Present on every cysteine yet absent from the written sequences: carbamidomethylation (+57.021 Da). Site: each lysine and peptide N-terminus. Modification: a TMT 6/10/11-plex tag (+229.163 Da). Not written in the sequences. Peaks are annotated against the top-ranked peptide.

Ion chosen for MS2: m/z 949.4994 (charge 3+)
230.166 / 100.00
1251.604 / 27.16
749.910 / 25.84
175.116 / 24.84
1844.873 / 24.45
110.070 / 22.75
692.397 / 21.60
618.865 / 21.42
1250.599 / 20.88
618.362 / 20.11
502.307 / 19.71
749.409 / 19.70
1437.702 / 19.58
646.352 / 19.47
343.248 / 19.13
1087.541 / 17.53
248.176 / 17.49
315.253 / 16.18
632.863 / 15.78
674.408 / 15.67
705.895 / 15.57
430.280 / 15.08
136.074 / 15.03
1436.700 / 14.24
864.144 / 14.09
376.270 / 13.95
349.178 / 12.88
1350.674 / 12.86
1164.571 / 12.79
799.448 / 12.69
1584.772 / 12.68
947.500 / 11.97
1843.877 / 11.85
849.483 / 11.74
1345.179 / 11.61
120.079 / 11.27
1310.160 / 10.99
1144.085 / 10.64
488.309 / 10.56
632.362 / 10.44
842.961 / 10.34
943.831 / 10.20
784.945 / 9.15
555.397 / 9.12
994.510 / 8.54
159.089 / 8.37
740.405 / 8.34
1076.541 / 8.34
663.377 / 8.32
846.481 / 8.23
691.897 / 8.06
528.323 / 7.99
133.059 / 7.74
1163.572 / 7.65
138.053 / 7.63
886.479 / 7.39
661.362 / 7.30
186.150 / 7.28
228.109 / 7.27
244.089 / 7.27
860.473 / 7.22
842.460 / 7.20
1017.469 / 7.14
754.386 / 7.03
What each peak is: 175.116 = y1; 349.178 = y3; 674.408 = y6; 860.473 = y8; 947.500 = y9; 1076.541 = y10; 1163.572 = y11; 1250.599 = y12; 1436.700 = y14; 1843.877 = y17; 343.248 = b1; 430.280 = b2; 646.352 = b4; 502.307 = b5^2; 632.362 = b7^2; 705.895 = b8^2; 749.409 = b9^2; 842.460 = b11^2; 740.405 = b9-18^2; 315.253 = a1; 661.362 = int(SSEK); 120.079 = Imm-F; 136.074 = Imm-Y; 230.166 = cleaved tag; 632.863 = b7^2 M+1; 749.910 = b9^2 M+1; 842.961 = b11^2 M+1; 1251.604 = y12 M+1; 1437.702 = y14 M+1; 1844.873 = y17 M+1
Shortlist:
* ISSEKPYFSVSSESGELLVSSR, secure
Elemental formula: C120[13C]8H206N28[15N]2O42; Theoretical neutral mass: 2845.5115 Da; Intensity explained: 58%; Bond coverage: 15 of 21; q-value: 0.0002; Precursor neutral mass: 2845.476 Da

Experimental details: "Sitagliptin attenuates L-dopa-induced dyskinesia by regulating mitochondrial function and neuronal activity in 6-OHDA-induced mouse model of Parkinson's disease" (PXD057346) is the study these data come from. Organism of origin: Mus musculus. Conditions of this sample: run type: fraction series; material: striatum; mixed conditions: vehicle + L-dopa and sitagliptin + L-dopa; fraction: fraction 09. Cleaved with trypsin. Spectra were acquired by HCD fragmentation; the instrument was Orbitrap Exploris 240.